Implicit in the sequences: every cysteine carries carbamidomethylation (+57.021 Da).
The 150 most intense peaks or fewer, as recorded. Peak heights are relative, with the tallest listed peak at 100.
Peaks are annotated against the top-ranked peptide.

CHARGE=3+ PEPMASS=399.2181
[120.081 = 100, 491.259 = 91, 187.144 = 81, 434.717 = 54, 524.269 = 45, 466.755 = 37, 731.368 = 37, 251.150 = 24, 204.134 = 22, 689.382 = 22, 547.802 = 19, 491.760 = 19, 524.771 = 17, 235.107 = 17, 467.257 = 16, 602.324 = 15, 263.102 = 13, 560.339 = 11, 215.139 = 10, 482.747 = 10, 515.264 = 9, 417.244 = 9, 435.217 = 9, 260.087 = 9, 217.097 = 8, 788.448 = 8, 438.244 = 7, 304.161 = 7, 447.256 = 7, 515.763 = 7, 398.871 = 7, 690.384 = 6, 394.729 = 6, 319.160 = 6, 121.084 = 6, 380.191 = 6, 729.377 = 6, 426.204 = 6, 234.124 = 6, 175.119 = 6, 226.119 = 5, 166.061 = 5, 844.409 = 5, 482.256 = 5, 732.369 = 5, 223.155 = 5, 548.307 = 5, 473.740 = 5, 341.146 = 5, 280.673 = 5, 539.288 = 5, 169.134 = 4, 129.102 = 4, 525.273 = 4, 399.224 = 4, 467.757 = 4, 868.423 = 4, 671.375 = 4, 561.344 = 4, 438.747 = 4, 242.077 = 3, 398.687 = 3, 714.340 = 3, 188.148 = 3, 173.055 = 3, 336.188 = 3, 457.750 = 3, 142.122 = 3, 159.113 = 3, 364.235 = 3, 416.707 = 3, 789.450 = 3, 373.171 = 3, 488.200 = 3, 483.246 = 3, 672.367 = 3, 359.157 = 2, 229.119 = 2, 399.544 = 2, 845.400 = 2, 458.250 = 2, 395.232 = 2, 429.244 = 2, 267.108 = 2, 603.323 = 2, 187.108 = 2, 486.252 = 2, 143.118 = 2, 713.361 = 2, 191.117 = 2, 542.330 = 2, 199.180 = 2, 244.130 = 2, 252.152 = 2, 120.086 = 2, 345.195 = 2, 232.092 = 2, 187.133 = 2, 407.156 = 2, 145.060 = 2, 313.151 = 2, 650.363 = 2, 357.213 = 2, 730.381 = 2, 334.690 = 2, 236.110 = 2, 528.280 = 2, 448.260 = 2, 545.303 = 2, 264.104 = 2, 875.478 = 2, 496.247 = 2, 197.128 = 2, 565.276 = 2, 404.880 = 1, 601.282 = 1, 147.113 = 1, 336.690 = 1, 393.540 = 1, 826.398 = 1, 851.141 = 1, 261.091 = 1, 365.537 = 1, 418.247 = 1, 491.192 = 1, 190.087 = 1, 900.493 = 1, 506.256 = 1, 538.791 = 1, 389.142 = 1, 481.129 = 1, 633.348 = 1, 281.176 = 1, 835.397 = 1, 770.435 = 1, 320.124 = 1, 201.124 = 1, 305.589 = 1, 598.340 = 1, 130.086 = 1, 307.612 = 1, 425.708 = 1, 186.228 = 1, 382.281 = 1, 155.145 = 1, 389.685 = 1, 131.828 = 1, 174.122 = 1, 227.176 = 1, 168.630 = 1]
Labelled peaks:
- 175.119: y1 +R
- 304.161: y2 +E
- 417.244: y3 +L
- 545.303: y4 +Q
- 602.324: y5 +G
- 731.368: y6 +E
- 868.423: y7 +H
- 434.717: y7++
- 491.259: y8++ +L
- 547.802: y9++ +I
- 365.537: y9+++
- 215.139: b2 +TI
- 528.280: y4-NH3
- 713.361: y6-H2O
- 714.340: y6-NH3
- 425.708: y7-H2O++
- 426.204: y7-NH3++
- 482.256: y8-H2O++
- 482.747: y8-NH3++
- 538.791: y9-H2O++
- 539.288: y9-NH3++
- 197.128: b2-H2O
- 187.144: a2
- 393.540: p-NH3+++
- 199.180: int(IL-CO)
- 223.155: int(LH-CO)
- 227.176: int(IL)
- 251.150: int(LH)
- 267.108: int(HE)
- 364.235: int(ILH)
- 380.191: int(LHE)
- 188.148: a2 13C
- 252.152: int(LH) 13C
- 418.247: y3 13C
- 435.217: y7++ 13C
- 483.246: y8-NH3++ 13C
- 491.760: y8++ 13C
- 548.307: y9++ 13C
- 603.323: y5 13C
- 732.369: y6 13C
Peptide candidates:
- TILHEGQLER	confident
Modifications: none
Chemical formula: C51H86N16O17
Error: -2.7 ppm
Matched intensity: 44%
Backbone bonds with an ion: 9 of 9
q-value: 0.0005
From protein: Pre-mRNA-splicing factor cwf22 (cwf22, Q9P6R9)
Protein positions: 282-291
Likely interfering peptide: FDGSVEIKDGK (3+), giving y1 147.113, y2 204.134, b2 263.102, y3 319.160, b3 320.124, b4 407.156, y4 447.256, y5 560.339, y6 689.382, y7 788.448, y8 875.478

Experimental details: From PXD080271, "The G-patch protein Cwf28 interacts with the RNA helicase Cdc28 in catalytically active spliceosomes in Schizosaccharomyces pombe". The sample originates from Schizosaccharomyces pombe. Sample details: strain: h- cwf28-TAP::KanMX4; genotype: Cwf28 C-terminally TAP-tagged; material: tandem affinity purification eluate from cells; treatment: bait: Cwf28-TAP; medium: YE + 5S, 32 °C; extract: tandem affinity purification, tryptic digest. Digestion: trypsin. The instrument in this experiment was LTQ Orbitrap Elite; ions were fragmented by HCD.